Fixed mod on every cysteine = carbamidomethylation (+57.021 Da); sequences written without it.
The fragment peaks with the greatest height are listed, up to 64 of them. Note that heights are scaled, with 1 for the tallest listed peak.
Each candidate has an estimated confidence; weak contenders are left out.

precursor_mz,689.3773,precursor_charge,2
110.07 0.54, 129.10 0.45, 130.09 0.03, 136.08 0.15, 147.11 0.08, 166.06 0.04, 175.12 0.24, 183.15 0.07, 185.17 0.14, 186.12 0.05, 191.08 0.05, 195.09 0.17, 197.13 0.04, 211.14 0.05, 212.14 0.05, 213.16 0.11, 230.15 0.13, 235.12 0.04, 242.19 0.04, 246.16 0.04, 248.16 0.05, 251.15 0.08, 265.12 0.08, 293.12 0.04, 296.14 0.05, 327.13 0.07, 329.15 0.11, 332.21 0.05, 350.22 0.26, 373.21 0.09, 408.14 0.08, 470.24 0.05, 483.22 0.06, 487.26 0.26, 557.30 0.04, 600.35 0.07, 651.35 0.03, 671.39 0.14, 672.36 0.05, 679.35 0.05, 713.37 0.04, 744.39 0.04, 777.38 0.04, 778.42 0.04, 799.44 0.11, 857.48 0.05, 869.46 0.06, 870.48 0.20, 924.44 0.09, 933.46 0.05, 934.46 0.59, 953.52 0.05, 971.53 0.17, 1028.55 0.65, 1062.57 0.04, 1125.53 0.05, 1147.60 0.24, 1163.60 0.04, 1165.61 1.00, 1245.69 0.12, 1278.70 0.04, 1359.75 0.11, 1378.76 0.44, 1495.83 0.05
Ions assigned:
175.12  y1
487.26  y5
600.35  y6
671.39  y7
799.44  y8
870.48  y9
971.53  y10
1028.55  y11
1165.61  y12
1278.70  y13
213.16  b2
350.22  b3
778.42  b8
470.24  y5-NH3
953.52  y10-H2O
1147.60  y12-H2O
332.21  b3-H2O
185.17  a2
183.15  internal LP-CO
195.09  internal HG
211.14  internal LP
251.15  internal IH
296.14  internal HGT
110.07  Imm-H
Potential peptides:
1. VIHGTAQALPTGGR (confidence 90%)
Molecular formula: C59H100N20O18 | Calculated mass: 1376.7524 Da | Precursor mass error: -9.0 ppm | Share of listed intensity explained: 56% | Bond coverage: 10 of 13 | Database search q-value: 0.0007 | Protein's organism: Streptomyces rimosus | Observed mass: 1376.740 Da | Peptide ends: one end was not made by the enzyme | Order not shown by the fragments: P10-G13

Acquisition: The sample derives from Streptomyces rimosus subsp. rimosus. The sample: material: cells. The protease here was trypsin. Note that the instrument was Q Exactive HF. Fragment m/z values are singly charged equivalents where a charge could be assigned, and as recorded otherwise.